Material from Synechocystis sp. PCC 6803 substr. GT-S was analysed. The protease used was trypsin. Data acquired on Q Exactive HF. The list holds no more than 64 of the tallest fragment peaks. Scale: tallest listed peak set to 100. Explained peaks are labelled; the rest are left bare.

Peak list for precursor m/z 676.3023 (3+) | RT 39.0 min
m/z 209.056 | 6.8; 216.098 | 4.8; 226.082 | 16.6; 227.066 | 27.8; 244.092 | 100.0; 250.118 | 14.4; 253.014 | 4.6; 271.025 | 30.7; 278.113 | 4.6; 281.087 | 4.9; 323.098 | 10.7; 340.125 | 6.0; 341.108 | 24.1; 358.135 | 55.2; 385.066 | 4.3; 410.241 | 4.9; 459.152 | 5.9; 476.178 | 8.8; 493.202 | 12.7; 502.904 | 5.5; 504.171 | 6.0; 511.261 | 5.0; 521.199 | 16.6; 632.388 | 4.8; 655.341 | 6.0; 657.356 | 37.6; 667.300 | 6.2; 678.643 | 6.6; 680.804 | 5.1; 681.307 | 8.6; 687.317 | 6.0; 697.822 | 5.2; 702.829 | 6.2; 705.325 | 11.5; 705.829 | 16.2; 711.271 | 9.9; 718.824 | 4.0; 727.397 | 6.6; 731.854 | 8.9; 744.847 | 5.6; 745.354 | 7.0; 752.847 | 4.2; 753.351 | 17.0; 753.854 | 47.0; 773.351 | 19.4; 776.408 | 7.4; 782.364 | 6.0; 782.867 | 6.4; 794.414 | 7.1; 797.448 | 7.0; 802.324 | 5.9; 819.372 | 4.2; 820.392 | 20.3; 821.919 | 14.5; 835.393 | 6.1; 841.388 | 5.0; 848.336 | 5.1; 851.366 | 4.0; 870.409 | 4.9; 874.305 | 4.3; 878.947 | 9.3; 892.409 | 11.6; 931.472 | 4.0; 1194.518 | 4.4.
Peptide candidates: no confident match
Observed mass: 2025.885 Da